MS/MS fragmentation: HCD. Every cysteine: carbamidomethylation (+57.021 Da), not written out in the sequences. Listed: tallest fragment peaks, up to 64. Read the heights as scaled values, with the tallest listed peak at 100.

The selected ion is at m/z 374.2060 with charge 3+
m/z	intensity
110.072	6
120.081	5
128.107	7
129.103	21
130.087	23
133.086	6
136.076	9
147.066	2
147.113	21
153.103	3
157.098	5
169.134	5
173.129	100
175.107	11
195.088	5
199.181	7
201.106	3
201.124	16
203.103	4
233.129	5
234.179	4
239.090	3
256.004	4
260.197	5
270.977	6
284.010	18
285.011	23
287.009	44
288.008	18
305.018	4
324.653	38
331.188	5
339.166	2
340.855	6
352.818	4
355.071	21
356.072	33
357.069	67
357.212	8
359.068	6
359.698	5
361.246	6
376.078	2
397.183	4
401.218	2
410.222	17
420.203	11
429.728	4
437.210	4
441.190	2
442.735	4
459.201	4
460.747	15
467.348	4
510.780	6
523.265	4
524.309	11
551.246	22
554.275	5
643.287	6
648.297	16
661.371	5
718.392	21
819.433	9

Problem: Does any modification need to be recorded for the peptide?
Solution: Nope.

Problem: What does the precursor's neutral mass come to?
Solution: Take the m/z, subtract 1.00728, multiply what remains by 3, and you get 1119.596 Da.

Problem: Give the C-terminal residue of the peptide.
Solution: Lysine, written K.

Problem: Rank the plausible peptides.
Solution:
- TVTTGHYTIK - 99%

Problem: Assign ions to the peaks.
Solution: 147.113 = y1; 260.197 = y2; 361.246 = y3; 524.309 = y4; 661.371 = y5; 331.188 = y5^2; 718.392 = y6; 359.698 = y6^2; 819.433 = y7; 410.222 = y7^2; 460.747 = y8^2; 201.124 = b2; 129.103 = y1-18; 130.087 = y1-17; 401.218 = y7-18^2; 173.129 = a2; 397.183 = int TTGH; 459.201 = int TGHY; 110.072 = imm(H); 136.076 = imm(Y)

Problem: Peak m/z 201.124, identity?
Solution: Ion: b2. m/z: 201.124. Corresponds to the first 2 residues (TV), charge 1+.

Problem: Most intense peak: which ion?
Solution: The m/z 173.129 peak is a2, meaning the first 2 residues (TV), charge 1+, minus CO.